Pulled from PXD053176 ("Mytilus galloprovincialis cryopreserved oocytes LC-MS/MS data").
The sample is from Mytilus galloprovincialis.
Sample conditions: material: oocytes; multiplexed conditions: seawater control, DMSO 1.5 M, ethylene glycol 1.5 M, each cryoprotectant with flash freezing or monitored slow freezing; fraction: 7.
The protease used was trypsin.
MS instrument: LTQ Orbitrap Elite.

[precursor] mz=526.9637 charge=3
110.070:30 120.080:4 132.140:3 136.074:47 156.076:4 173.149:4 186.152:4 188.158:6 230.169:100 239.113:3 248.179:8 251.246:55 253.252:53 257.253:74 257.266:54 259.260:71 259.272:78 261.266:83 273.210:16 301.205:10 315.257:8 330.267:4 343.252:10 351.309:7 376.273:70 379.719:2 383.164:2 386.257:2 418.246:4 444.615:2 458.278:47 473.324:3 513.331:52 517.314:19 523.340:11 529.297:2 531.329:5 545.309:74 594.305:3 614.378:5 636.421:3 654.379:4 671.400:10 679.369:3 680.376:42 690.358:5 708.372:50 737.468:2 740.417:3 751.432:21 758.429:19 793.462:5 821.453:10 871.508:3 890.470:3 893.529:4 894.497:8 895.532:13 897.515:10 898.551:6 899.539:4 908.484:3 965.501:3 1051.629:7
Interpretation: (tmt)-LDSYISGTHK(tmt) (confidence 99%)
Modified residues: a TMT 6/10/11-plex tag on the N-terminus and a TMT 6/10/11-plex tag on K10
Monoisotopic mass: 1577.8819 Da
Bonds covered: 9 of 9
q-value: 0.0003
From protein: Vitellogenin domain-containing protein (MGAL_10B068583, A0A8B6DJL7)
Location: 1248-1257
Protein's organism: Mytilus galloprovincialis
Precursor neutral mass: 1577.869 Da
Order not shown by the fragments: none
Matched peaks:
110.070:30 [imm. H] 120.080:4 [unknown] 132.140:3 [unknown] 136.074:47 [imm. Y] 156.076:4 [unknown] 173.149:4 [unknown] 186.152:4 [unknown] 188.158:6 [unknown] 230.169:100 [cleaved tag] 239.113:3 [unknown] 248.179:8 [unknown] 251.246:55 [unknown] 253.252:53 [unknown] 257.253:74 [unknown] 257.266:54 [unknown] 259.260:71 [unknown] 259.272:78 [unknown] 261.266:83 [unknown] 273.210:16 [unknown] 301.205:10 [unknown] 315.257:8 [a1] 330.267:4 [unknown] 343.252:10 [b1] 351.309:7 [unknown] 376.273:70 [y1] 379.719:2 [y5 2+] 383.164:2 [int(SGTH)] 386.257:2 [unknown] 418.246:4 [unknown] 444.615:2 [unknown] 458.278:47 [b2] 473.324:3 [unknown] 513.331:52 [y2] 517.314:19 [a3] 523.340:11 [unknown] 529.297:2 [unknown] 531.329:5 [unknown] 545.309:74 [b3] 594.305:3 [unknown] 614.378:5 [y3] 636.421:3 [unknown] 654.379:4 [unknown] 671.400:10 [y4] 679.369:3 [unknown] 680.376:42 [a4] 690.358:5 [b4-H2O] 708.372:50 [b4] 737.468:2 [unknown] 740.417:3 [y5-H2O] 751.432:21 [unknown] 758.429:19 [y5] 793.462:5 [a5] 821.453:10 [b5] 871.508:3 [y6] 890.470:3 [b6-H2O] 893.529:4 [unknown] 894.497:8 [unknown] 895.532:13 [unknown] 897.515:10 [unknown] 898.551:6 [unknown] 899.539:4 [unknown] 908.484:3 [b6] 965.501:3 [b7] 1051.629:7 [unknown]